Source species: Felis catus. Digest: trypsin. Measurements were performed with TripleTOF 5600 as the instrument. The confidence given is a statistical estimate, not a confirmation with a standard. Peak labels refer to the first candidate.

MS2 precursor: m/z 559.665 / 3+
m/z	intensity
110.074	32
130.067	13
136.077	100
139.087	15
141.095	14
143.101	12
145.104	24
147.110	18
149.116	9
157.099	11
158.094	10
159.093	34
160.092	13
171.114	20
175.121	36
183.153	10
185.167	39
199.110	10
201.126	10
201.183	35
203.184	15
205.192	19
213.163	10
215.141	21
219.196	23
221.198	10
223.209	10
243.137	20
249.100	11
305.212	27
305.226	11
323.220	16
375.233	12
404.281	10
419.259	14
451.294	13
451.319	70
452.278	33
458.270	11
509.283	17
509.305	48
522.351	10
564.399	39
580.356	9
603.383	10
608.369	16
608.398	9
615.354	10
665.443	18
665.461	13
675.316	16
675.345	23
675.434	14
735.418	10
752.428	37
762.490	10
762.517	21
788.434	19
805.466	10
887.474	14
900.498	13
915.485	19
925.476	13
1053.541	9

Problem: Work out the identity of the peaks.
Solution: {"y1+": 451.319, "y2+": 564.399, "y3+": 665.443, "y4+": 762.490, "b1+": 452.278, "b2+": 509.305, "b3+": 608.369, "b5+": 752.428, "b6+": 915.485, "Imm-Y": 136.077, "whole tag": 305.212}

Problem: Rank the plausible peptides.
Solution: {"(itraq8)-FGVSGYPTIK(itraq8)": "secure, 99%"}

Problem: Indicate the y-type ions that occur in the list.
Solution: y1, y2, y3 and y4.

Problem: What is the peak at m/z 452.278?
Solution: At m/z 452.278 the ion is b1+, which denotes the first residue (F), charge 1+.